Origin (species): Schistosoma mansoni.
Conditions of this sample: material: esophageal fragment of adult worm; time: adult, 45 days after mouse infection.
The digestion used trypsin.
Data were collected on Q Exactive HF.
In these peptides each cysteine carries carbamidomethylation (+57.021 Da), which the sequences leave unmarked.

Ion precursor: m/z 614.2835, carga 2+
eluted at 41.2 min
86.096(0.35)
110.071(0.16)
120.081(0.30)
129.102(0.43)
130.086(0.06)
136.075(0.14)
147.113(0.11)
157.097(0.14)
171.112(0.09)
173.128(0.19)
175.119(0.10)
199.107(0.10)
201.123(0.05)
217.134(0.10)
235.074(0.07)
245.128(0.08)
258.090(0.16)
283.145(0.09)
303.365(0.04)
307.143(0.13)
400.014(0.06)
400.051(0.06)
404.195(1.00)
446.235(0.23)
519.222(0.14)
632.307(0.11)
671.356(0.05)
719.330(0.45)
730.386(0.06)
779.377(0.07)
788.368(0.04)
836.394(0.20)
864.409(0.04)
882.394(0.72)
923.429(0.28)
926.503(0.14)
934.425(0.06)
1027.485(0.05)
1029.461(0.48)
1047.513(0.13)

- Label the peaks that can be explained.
  175.119 → y1
446.235 → y4
719.330 → y7
882.394 → y8
1029.461 → y9
199.107 → b2
171.112 → a2
120.081 → F immonium
136.075 → Y immonium

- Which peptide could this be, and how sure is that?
  TPFYGTDVGDR
Est. probability: 95%
Probable second peptide in the scan: GVM[+15.9949]SGFIDPCK (2+), giving y1 147.113, b2 157.097, y2 307.143, y3 404.195, y4 519.222, y5 632.307, y6 779.377, y7 836.394, y8 923.429